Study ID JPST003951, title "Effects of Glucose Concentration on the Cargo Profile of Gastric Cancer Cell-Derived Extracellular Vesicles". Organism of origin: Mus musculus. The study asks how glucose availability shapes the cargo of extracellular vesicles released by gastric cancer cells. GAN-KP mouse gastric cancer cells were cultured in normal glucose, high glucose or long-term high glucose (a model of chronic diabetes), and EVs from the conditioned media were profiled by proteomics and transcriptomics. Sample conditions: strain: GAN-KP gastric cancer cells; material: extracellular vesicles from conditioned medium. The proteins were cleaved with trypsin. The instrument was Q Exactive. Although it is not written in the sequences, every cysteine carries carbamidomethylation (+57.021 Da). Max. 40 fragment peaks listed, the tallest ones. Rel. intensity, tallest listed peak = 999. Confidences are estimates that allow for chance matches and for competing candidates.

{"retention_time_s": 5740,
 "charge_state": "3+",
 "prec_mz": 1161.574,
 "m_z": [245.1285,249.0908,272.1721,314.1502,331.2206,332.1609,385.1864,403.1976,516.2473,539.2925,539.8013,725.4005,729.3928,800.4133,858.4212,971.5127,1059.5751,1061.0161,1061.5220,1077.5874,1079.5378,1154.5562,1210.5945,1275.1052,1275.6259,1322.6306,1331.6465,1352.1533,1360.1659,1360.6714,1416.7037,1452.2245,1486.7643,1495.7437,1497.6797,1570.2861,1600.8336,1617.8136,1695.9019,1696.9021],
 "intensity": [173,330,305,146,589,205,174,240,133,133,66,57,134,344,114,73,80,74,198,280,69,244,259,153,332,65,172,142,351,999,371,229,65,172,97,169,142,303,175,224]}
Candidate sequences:
- M[Oxidation]TPFSAIGLELWSMTSDIFFDNFIISGDRR	0.90
Molecular formula: C158H236N38O47S2 | Calculated mass: 3481.6686 Da | Matched intensity: 68% | Bonds covered: 13 of 29 | Protein match: Calnexin (Canx, P35564) | Location: 417-446 | Residues the ladder does not order: M1-T2, P3-F4, L11-W12, S13-D17, F19-D21, N22-D28
What each peak is: internal PF = 245.1285, b2 = 249.0908, internal PFS-H2O = 314.1502, y2 = 331.2206, internal PFS = 332.1609, internal PFSA = 403.1976, b5-CH4SO = 516.2473, y9++ = 539.2925, y13++ = 800.4133, y9-H2O = 1059.5751, y18++ = 1061.0161, y9 = 1077.5874, y20++ = 1210.5945, y21++ = 1275.1052, y11-NH3 = 1322.6306, y22++ = 1331.6465, y23++ = 1360.1659, y23++ iso1 = 1360.6714, y24++ = 1416.7037, y25++ = 1452.2245, y12 = 1486.7643, y26++ = 1495.7437, y28++ = 1617.8136